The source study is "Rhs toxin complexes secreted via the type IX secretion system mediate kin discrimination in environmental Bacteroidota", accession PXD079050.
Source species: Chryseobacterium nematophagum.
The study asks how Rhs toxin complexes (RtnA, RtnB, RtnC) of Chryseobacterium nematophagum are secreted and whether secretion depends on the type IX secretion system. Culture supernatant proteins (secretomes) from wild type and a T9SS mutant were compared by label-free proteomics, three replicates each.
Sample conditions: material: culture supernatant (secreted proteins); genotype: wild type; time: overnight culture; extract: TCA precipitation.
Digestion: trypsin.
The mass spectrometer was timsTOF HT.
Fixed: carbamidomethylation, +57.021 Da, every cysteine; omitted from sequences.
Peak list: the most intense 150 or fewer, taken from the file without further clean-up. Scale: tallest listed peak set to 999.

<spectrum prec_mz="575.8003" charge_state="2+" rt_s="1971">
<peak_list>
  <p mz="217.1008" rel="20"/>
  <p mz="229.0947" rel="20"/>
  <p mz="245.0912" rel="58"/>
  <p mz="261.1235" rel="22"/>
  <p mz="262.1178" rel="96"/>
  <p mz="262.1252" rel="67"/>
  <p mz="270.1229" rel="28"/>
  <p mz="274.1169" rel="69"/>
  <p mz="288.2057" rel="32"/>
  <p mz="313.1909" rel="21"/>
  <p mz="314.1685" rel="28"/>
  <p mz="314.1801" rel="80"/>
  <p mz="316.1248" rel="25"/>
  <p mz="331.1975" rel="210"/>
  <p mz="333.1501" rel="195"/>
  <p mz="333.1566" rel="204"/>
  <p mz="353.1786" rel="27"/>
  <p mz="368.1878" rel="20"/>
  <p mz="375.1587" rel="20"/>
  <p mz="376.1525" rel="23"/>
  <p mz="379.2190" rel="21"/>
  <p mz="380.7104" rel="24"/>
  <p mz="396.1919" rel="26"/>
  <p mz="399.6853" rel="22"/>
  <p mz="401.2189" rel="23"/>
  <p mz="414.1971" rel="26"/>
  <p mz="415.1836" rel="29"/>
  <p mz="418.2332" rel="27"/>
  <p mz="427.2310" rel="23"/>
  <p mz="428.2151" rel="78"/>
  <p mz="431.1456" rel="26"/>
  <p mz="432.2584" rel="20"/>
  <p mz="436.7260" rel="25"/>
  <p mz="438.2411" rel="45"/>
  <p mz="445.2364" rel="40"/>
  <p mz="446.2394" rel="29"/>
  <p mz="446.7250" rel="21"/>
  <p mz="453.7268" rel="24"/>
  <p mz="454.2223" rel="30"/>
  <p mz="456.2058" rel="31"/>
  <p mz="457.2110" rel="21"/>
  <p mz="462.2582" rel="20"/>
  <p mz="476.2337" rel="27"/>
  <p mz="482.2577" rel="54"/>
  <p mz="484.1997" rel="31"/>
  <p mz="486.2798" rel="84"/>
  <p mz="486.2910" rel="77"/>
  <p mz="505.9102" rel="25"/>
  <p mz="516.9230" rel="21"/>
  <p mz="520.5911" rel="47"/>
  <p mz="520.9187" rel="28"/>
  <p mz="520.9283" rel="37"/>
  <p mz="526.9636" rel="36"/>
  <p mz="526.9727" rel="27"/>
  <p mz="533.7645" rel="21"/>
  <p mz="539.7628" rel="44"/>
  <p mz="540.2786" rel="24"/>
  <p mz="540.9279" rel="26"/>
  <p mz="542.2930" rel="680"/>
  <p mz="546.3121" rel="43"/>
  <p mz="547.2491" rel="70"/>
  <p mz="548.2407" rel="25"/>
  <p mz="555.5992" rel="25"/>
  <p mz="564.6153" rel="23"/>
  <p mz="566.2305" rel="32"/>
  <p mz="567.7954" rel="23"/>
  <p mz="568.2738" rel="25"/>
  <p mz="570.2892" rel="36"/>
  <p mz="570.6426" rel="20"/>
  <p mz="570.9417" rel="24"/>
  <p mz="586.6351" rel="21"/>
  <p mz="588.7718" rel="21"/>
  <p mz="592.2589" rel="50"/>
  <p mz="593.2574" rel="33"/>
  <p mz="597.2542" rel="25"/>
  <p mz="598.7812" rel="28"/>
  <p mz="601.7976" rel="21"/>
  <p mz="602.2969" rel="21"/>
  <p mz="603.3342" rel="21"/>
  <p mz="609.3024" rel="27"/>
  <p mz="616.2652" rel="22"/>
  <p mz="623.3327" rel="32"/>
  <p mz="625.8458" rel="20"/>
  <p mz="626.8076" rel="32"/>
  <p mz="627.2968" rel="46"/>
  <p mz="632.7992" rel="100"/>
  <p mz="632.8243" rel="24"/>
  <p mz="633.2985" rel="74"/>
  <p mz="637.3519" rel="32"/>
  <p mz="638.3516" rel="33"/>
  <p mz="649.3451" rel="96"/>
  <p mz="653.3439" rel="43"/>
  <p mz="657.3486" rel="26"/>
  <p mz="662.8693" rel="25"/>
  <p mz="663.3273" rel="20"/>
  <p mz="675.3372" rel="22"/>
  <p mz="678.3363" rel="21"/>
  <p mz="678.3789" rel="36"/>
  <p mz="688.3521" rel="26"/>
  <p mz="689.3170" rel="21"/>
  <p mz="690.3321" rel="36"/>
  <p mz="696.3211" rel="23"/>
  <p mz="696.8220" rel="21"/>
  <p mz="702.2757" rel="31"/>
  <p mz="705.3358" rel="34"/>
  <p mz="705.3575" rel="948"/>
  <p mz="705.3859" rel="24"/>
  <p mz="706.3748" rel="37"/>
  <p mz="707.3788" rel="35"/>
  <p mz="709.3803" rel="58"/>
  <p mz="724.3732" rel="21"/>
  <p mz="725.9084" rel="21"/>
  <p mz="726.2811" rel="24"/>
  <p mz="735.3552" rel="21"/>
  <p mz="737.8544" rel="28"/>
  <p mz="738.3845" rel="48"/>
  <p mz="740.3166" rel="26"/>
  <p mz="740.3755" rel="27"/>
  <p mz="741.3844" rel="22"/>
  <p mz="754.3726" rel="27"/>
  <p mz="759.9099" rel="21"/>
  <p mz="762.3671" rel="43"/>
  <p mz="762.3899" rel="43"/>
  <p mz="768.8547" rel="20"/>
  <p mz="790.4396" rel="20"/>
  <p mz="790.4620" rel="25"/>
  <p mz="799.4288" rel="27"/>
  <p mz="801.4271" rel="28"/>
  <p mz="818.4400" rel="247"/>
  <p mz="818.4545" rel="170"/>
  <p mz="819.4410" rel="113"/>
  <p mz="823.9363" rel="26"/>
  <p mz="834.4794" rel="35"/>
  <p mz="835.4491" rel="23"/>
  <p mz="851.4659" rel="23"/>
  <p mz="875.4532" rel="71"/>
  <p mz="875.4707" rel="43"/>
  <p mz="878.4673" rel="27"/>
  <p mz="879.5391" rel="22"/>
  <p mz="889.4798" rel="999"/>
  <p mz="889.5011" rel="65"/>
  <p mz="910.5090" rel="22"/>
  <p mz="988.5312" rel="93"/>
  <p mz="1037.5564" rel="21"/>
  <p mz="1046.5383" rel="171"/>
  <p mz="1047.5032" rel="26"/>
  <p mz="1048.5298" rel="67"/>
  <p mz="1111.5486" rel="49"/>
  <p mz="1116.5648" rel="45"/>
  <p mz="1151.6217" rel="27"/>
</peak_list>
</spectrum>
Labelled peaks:
ion	m/z
y8	889.4798
y6	705.3575
y5	542.2930
y7	818.4400
y3	331.1975
b3	333.1566
y7 iso1	819.4410
b2	262.1178
y4-NH3	428.2151
b2-NH3	245.0912
y4	445.2364
y3-NH3	314.1685
y6 2+	353.1786
b5	609.3024
b6-H2O	688.3521
y8-NH3 2+	436.7260
b3-NH3	316.1248
y4-H2O	427.2310
int YP	261.1235
y3-H2O	313.1909
Top hit: NFAIYPNPSK (99%)
Formula: C54H79N13O15
Bond coverage: 6 of 9
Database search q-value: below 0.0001